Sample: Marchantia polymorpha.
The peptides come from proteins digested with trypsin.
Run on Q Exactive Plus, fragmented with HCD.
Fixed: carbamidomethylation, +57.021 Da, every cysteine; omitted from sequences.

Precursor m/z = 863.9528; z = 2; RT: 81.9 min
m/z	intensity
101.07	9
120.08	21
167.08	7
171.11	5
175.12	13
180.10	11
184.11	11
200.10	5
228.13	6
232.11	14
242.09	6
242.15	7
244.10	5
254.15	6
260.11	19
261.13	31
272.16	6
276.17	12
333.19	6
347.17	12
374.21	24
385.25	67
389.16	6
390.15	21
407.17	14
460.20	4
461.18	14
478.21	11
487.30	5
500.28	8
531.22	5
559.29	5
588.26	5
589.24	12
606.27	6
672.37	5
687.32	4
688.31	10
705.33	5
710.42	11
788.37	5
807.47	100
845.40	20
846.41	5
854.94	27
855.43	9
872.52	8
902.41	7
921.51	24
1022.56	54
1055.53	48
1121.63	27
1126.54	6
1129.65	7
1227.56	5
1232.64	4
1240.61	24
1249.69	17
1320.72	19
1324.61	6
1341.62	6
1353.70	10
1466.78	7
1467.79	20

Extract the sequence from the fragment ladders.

From precursor m/z 863.9528 and charge 2+, the neutral mass comes to 1725.891 Da.

y ions: C-terminus first, starting mass water plus a proton (19.018):
y1 175.12: +156.10 = R
y3 385.25: +210.13 = a gap consistent with L/I + P
y4 500.28: +115.03 = D
y6 710.42: +210.14 = a gap consistent with L/I + P
y7 807.47: +97.05 = P
y8 921.51: +114.04 = N
y9 1022.56: +101.05 = T
y10 1121.63: +99.07 = V
y11 1249.69: +128.06 = Q
y12 1320.72: +71.03 = A
y13 1467.79: +147.07 = F
Last y ion to MH+: 259.11 = a gap consistent with C(+57.02) + V, or M + Q

b series, read from the N-terminus, starting from a proton (1.007):
b2 260.11: +259.10 = a gap consistent with C(+57.02) + V, or M + Q
b3 407.17: +147.06 = F
b4 478.21: +71.04 = A
b5 606.27: +128.06 = Q
b6 705.33: +99.06 = V

The steps fix <gap 259.10>FAQVTNP<gap 210.14>D<gap 210.13>R, where a mass stands for residues that they leave open.

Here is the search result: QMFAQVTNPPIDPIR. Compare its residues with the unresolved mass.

259.10 Da is QM, whose residues add up to 259.099.
210.14 Da is PI, whose residues add up to 210.137.
210.13 Da is PI, whose residues add up to 210.137.
Its calculated mass is 1725.887 Da, and the precursor gives 1725.891.

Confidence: confident, 99%
Fragment matches:
mz,ion
807.47,y7
385.25,y3
1022.56,y9
854.94,p-H2O 2+
1121.63,y10
921.51,y8
390.15,b3-NH3
120.08,imm(F)
1467.79,y13
260.11,b2
1320.72,y12
1249.69,y11
232.11,a2
407.17,b3
461.18,b4-NH3
175.12,y1
589.24,b5-NH3
347.17,internal FAQ
478.21,b4
710.42,y6
688.31,b6-NH3
101.07,a1
855.43,p-NH3 2+
500.28,y4
902.41,b8-H2O
242.09,b2-H2O
606.27,b5
389.16,b3-H2O
228.13,internal QV
588.26,b5-H2O
788.37,b7-H2O
200.10,internal AQ
705.33,b6
460.20,b4-H2O
687.32,b6-H2O